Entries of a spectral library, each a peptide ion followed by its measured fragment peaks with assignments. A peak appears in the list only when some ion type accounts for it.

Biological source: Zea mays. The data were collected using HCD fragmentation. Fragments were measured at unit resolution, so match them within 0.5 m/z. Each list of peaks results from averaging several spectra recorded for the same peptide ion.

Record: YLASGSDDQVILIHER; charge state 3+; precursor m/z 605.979
[
m/z:136.0; height:1.000; assignment:Y immonium
m/z:175.2; height:0.172; assignment:y1
m/z:249.2; height:0.826; assignment:a2
m/z:277.2; height:0.260; assignment:b2
m/z:304.2; height:0.126; assignment:y2
m/z:348.2; height:0.042; assignment:b3
m/z:424.3; height:0.048; assignment:y3-NH3
m/z:441.3; height:0.468; assignment:y3
m/z:442.3; height:0.083; assignment:y3 M+1
m/z:554.4; height:0.346; assignment:y4
m/z:555.4; height:0.114; assignment:y4 M+1
m/z:667.5; height:0.523; assignment:y5
m/z:668.5; height:0.169; assignment:y5 M+1
m/z:691.6; height:0.088; assignment:y12++
m/z:735.1; height:0.129; assignment:y13++
m/z:761.6; height:0.083; assignment:y14-H2O++
m/z:770.7; height:0.164; assignment:y14++
m/z:780.6; height:0.614; assignment:y6
m/z:781.6; height:0.238; assignment:y6 M+1
m/z:879.6; height:0.268; assignment:y7
m/z:880.6; height:0.100; assignment:y7 M+1
m/z:990.6; height:0.052; assignment:y8-NH3
m/z:1007.7; height:0.114; assignment:y8
m/z:1008.7; height:0.058; assignment:y8 M+1
m/z:1122.7; height:0.088; assignment:y9
m/z:1123.7; height:0.048; assignment:y9 M+1
m/z:1237.7; height:0.061; assignment:y10
]
Confidence: 99%